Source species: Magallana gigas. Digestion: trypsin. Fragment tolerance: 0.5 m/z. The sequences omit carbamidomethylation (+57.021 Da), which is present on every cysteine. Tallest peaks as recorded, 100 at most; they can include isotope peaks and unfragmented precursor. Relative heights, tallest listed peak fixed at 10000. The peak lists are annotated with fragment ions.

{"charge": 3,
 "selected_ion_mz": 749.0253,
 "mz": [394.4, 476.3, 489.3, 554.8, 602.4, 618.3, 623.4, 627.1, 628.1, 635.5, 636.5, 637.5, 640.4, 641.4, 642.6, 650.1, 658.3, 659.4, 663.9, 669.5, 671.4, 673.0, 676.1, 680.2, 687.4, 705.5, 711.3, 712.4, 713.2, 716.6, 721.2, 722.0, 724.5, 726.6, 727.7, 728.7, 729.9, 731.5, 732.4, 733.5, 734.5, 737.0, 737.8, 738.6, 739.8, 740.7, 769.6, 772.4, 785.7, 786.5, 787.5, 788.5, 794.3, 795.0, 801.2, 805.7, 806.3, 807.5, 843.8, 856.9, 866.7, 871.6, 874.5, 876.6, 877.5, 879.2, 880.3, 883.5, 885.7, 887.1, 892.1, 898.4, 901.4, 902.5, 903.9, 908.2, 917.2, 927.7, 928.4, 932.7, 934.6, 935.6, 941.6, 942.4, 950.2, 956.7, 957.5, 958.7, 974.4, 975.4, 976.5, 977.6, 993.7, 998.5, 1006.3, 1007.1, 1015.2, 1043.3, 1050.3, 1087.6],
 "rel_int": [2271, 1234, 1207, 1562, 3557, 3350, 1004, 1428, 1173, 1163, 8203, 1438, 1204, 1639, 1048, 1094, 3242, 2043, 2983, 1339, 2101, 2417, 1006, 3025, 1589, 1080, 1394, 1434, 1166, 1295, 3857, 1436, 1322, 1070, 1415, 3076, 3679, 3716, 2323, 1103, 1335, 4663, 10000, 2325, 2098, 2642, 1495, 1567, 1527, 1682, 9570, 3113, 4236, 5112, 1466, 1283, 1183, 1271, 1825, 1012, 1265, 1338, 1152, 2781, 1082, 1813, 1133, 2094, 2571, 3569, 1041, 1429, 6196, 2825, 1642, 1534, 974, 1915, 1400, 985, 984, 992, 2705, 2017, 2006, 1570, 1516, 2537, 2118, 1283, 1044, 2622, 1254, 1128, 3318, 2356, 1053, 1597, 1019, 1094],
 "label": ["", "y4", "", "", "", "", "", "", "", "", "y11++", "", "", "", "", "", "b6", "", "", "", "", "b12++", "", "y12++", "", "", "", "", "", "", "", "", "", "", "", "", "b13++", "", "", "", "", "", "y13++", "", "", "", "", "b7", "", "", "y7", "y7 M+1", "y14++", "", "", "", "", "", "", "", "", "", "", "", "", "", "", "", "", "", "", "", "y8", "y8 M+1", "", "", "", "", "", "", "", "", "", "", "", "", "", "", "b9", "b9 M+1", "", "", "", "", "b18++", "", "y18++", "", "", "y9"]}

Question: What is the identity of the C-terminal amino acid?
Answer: That is lysine (K).

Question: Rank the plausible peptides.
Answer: DTIDNVNDSPSWNPTLLESK (99%)

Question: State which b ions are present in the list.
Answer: b6, b7, b9, b12, b13 and b18.